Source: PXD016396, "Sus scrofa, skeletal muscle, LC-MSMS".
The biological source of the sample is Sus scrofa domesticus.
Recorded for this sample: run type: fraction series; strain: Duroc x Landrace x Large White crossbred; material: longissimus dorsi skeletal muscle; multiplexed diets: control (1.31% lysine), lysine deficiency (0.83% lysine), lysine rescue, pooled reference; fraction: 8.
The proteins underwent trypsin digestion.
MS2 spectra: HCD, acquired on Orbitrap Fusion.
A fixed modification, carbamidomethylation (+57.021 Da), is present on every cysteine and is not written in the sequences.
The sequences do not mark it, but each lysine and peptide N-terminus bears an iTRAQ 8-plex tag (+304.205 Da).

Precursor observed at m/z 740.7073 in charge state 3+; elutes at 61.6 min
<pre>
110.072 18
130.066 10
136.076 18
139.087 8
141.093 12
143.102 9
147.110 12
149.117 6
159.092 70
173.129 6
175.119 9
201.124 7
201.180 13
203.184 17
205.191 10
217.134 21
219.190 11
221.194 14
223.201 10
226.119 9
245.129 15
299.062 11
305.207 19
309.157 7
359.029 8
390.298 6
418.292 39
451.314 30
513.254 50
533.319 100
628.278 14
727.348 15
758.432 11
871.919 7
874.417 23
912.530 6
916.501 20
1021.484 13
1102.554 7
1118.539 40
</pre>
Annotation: imm. H = 110.072, imm. W = 159.092, y1 = 175.119, internal-PQ = 226.119, y2-NH3 = 245.129, a1 = 390.298, b1 = 418.292, y4 = 513.254, b2 = 533.319, y5 = 628.278, y6 = 727.348, b4 = 758.432, y7 = 874.417, b6 = 916.501, y8 = 1021.484, y9 = 1118.539
Top hit: IDPQTGWPFFVDHNSR
Estimated probability: 99%
Other contenders: none in contention
PTMs: only the fixed ones
Elemental formula: C95[13C]7H146N27[15N]O28
Mass error: -3.0 ppm
Intensity explained: 62%
Backbone bonds with an ion: 11 of 15
Protein's organism: Sus scrofa
Stretches of unproven order: P3-Q4, T5-G6, H13-S15